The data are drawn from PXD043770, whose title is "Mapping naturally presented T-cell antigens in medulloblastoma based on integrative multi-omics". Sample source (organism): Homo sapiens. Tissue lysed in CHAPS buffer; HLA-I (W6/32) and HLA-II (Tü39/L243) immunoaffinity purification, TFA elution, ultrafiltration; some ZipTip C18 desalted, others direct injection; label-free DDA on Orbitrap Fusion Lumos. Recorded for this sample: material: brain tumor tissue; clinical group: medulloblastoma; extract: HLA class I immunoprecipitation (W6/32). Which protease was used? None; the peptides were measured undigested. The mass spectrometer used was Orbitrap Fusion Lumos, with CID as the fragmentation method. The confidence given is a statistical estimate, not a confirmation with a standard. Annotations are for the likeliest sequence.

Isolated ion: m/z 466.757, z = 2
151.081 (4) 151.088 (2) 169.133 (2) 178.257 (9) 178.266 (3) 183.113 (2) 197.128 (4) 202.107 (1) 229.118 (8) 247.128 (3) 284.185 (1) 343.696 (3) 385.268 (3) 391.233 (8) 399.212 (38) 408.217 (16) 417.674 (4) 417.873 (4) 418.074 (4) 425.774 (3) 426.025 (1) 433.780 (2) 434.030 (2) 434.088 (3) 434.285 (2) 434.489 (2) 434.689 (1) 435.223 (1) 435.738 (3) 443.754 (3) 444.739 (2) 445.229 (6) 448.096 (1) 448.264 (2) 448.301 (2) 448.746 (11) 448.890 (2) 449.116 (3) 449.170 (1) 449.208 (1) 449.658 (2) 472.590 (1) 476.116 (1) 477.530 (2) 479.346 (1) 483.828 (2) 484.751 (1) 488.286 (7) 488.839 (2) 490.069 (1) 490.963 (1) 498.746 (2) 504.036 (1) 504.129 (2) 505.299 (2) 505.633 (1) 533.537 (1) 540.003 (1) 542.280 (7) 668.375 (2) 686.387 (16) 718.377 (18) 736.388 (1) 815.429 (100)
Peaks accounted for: y2 +EV (247.128); y4 +PT (445.229); y5 +P (542.280); y7 +PP (736.388); b2 +VP (197.128); b4 +PP (391.233); b5 +P (488.286); b7 +PT (686.387); b8 +E (815.429); y2-H2O (229.118); y7-H2O (718.377); b7-H2O (668.375); a2 (169.133)
Possible identities:
1. VPPPPPTEV [probable, 95%]
Modified residues: none; Formula: C44H69N9O13; Calculated monoisotopic mass: 931.5015 Da; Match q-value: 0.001; Source protein: Ecto-NOX disulfide-thiol exchanger 1 (ENOX1, Q8TC92); Residues the ladder does not order: V1-P2, P6-T7